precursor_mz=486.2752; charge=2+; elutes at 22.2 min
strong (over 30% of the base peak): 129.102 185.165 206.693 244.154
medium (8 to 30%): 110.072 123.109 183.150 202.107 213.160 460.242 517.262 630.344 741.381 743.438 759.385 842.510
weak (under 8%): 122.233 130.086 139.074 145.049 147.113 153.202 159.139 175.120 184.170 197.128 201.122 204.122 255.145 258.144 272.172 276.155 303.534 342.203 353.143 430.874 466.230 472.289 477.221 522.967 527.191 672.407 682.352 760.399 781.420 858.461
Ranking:
* IVEIGPSEK	very strong, 99%
Modifications: none | Molecular formula: C43H74N10O15 | Matched intensity: 43% | Bonds covered: 7 of 8 | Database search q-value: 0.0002 | Taxon: Pyrococcus furiosus | Measured neutral mass: 970.536 Da
Interpreted peaks: y1 (147.11), y2 (276.16), y4 (460.24), y5 (517.26), y6 (630.34), y7 (759.39), y8 (858.46), b2 (213.16), b3 (342.20), y1-18 (129.10), y1-17 (130.09), y2-18 (258.14), y7-18 (741.38), a2 (185.17)

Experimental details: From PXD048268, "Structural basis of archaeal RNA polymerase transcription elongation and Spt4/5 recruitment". In terms of species, the sample is from Pyrococcus furiosus. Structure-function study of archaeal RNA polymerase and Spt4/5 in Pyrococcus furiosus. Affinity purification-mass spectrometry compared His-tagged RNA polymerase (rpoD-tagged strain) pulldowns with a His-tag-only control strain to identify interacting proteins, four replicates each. Sample conditions: strain: HisOnly; material: His-tag affinity eluate from cell lysate; genotype: plasmid expressing 6xHis-tag only; treatment: pulldown bait: His-tag only (control); time: 12 hours growth; medium: half-strength SME with yeast extract, peptone, pyruvate; setting: 95 °C, anaerobic. Proteins were digested with trypsin. Acquisition instrument: Q Exactive HF.